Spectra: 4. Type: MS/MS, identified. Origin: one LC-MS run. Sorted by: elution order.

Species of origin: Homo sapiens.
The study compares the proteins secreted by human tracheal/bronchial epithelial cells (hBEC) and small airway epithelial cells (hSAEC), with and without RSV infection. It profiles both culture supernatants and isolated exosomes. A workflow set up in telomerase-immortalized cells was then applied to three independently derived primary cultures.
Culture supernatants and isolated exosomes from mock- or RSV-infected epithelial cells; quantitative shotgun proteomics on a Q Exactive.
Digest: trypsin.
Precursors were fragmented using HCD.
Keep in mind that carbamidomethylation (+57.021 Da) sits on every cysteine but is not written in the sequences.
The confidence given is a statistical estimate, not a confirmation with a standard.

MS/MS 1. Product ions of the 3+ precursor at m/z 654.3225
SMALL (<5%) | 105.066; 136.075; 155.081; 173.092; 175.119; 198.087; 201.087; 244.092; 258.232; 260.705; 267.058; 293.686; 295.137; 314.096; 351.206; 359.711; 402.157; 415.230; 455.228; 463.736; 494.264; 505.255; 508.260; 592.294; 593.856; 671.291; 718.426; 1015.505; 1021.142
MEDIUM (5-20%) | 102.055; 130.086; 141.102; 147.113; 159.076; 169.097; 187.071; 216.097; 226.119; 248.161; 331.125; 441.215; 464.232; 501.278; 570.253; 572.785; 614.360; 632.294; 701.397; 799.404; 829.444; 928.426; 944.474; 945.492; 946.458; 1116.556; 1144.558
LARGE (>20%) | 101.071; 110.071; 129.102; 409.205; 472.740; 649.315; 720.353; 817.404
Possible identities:
1) KRSELSQDAEPAGSQETK (prob. 0.99)
Mods: none
Calculated mass: 1959.9498 Da
Explained peaks: 101.07 is Q immonium, 102.06 is E immonium, 129.10 is y1-H2O, 130.09 is y1-NH3, 141.10 is PA-CO internal, 147.11 is y1, 159.08 is DA-CO internal, 169.10 is PA internal, 173.09 is AE-CO internal, 187.07 is DA internal, 198.09 is SQ-H2O internal, 201.09 is AE internal, 216.10 is SQ internal, 226.12 is PAG internal, 244.09 is QD internal, 248.16 is y2, 331.13 is SQD internal, 351.21 is b6++, 409.21 is y8++, 415.23 is b7++, 463.74 is b8-H2O++, 464.23 is b8-NH3++, 472.74 is b8++, 501.28 is b4, 505.26 is y4, 508.26 is b9++, 570.25 is PAGSQE internal, 572.79 is b10++, 592.29 is y5, 614.36 is b5, 632.29 is y6-NH3, 649.32 is y6, 701.40 is b6, 720.35 is y7, 799.40 is y8-H2O, 817.40 is y8, 829.44 is b7, 928.43 is y9-H2O, 944.47 is b8, 946.46 is y9, 1015.51 is b9, 1144.56 is b10

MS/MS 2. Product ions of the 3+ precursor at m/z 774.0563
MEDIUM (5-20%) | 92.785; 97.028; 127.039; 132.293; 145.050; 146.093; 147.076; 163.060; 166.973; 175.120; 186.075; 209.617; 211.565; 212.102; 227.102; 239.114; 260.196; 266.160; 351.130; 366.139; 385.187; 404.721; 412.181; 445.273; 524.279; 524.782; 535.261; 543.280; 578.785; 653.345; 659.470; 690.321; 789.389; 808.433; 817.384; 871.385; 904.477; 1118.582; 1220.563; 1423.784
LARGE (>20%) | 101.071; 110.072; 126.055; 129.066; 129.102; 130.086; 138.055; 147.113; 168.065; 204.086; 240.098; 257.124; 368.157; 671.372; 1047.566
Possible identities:
1) (pyro)-QQQQQQQGHKAPAAHPEGQLK (prob. 0.90)
Mods: cyclisation to pyroglutamate on the N-terminus
Calculated mass: 2319.1468 Da
Explained peaks: 101.07 is Q immonium, 110.07 is H immonium, 129.10 is y1-H2O, 130.09 is y1-NH3, 147.11 is y1, 212.10 is a2, 227.10 is PE internal, 240.10 is b2, 257.12 is QQ internal, 260.20 is y2, 266.16 is HK internal, 351.13 is b3-NH3, 368.16 is b3, 404.72 is y7++, 412.18 is PEGQ internal, 445.27 is y4, 524.28 is y10++, 524.78 is y10++ M+1, 671.37 is y6, 808.43 is y7, 904.48 is y17-NH3++, 1047.57 is y10, 1118.58 is y11

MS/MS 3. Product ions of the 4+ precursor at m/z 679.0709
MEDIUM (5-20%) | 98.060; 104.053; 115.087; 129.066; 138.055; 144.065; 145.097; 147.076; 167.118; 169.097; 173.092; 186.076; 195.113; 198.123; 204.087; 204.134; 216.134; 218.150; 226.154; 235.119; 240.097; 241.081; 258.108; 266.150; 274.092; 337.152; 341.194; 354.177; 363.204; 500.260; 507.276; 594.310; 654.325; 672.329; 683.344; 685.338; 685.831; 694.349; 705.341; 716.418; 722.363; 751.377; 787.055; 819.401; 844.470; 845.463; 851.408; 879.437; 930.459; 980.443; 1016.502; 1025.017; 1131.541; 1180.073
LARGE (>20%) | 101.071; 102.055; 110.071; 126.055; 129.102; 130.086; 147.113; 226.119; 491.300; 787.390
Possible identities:
1) EQSKQAVEMKNDKSEEEQSSSSVK selected as M+1 (prob. 0.90)
Mods: none
Calculated mass: 2711.2556 Da
Explained peaks: 101.07 is Q immonium, 102.06 is a1, 104.05 is M immonium, 129.10 is y1-H2O, 130.09 is y1-NH3, 147.11 is y1, 240.10 is b2-H2O, 241.08 is b2-NH3, 258.11 is b2, 507.28 is y5, 594.31 is y6, 654.33 is b6-H2O, 672.33 is b6, 705.34 is y7-NH3, 722.36 is y7, 851.41 is y8, 980.44 is y9

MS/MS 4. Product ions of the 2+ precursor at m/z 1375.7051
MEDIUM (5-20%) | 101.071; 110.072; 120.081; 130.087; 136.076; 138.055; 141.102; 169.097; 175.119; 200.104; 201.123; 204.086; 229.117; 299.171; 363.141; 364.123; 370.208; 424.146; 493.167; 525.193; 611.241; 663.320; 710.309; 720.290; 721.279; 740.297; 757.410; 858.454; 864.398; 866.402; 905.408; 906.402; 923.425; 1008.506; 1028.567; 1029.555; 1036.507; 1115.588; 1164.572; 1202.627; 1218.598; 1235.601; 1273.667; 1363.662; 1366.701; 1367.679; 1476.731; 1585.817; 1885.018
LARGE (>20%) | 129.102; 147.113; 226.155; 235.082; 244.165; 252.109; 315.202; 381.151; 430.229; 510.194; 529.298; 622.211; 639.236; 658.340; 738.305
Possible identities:
1) NHEEEVKGLQAQIASSGLTVEVDAPK selected as M+1 (prob. 0.90)
Mods: none
Calculated mass: 2748.3930 Da
Explained peaks: 101.07 is Q immonium, 110.07 is H immonium, 129.10 is y1-H2O, 130.09 is y1-NH3, 141.10 is AP-CO internal, 147.11 is y1, 169.10 is AP internal, 200.10 is QA internal, 201.12 is TV internal, 226.16 is y2-H2O, 229.12 is EV internal, 235.08 is b2-NH3, 244.17 is y2, 252.11 is b2, 299.17 is GLQ internal, 315.20 is y3, 363.14 is b3-H2O, 364.12 is b3-NH3, 370.21 is GLQA internal, 381.15 is b3, 430.23 is y4, 493.17 is b4-NH3, 510.19 is b4, 525.19 is HEEE internal, 529.30 is y5, 611.24 is a5, 622.21 is b5-NH3, 639.24 is b5, 658.34 is y6, 710.31 is a6, 720.29 is b6-H2O, 721.28 is b6-NH3, 738.31 is b6, 757.41 is y7, 858.45 is y8, 866.40 is b7, 905.41 is b8-H2O, 906.40 is b8-NH3, 923.43 is b8, 1008.51 is a9, 1028.57 is y10, 1036.51 is b9, 1115.59 is y11, 1164.57 is b10, 1202.63 is y12, 1235.60 is b11, 1273.67 is y13, 1363.66 is b12, 1366.70 is precursor-NH3++, 1476.73 is b13